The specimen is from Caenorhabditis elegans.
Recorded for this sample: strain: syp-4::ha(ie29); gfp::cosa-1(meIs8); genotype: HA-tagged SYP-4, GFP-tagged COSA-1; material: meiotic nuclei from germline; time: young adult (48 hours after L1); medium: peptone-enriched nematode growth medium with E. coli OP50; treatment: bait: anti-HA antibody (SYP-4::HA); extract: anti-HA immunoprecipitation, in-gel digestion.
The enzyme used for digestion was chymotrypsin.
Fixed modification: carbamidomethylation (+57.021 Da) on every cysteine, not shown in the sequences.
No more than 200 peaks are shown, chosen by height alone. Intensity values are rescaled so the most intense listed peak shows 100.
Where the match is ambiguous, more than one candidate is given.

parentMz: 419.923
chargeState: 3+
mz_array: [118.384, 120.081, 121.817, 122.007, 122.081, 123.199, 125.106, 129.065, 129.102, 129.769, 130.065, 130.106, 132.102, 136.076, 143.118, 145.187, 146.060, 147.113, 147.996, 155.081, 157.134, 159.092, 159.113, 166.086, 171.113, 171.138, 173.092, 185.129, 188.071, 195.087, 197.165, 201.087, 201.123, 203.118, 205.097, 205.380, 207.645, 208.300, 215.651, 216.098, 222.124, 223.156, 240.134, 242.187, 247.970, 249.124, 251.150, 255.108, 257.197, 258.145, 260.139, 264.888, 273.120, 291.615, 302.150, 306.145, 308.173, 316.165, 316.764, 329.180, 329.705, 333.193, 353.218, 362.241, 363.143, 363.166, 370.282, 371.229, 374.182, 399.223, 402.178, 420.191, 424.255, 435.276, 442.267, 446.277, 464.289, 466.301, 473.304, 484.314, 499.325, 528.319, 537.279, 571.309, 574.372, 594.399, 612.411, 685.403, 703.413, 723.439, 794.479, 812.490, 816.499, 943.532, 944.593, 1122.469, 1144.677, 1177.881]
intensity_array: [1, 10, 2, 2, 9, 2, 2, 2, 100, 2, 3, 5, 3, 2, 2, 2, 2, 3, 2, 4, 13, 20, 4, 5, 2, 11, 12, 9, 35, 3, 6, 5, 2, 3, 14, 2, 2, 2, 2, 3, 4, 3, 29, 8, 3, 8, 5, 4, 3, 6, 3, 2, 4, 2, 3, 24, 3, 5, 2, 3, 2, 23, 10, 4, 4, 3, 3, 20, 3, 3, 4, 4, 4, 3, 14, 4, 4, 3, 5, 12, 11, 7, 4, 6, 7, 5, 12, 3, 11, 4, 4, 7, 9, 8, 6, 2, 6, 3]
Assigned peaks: 205.097 -> y1, 333.193 -> y2, 446.277 -> y3, 574.372 -> y4, 703.413 -> y5, 816.499 -> y6, 944.593 -> y7, 1144.677 -> y9, 185.129 -> b2, 442.267 -> b4, 812.490 -> b7, 316.165 -> y2-NH3, 685.403 -> y5-H2O, 464.289 -> y7-NH3 2+, 528.319 -> y8-H2O 2+, 424.255 -> b4-H2O, 794.479 -> b7-H2O, 157.134 -> a2, 329.180 -> int(AEK), 353.218 -> int(EKI-H2O), 370.282 -> int(KIK), 371.229 -> int(EKI), 484.314 -> int(IEKI), 499.325 -> int(KIEK), 159.092 -> immonium W
Interpretation: LAEKIEKIKW
Confidence: secure, 99%
Calculated monoisotopic mass: 1256.7493 Da
Intensity explained: 33%
Backbone bonds with an ion: 9 of 9
Protein: Sphingosine-1-phosphate lyase (spl-1, Q9Y194)
Specificity: one end was not made by the enzyme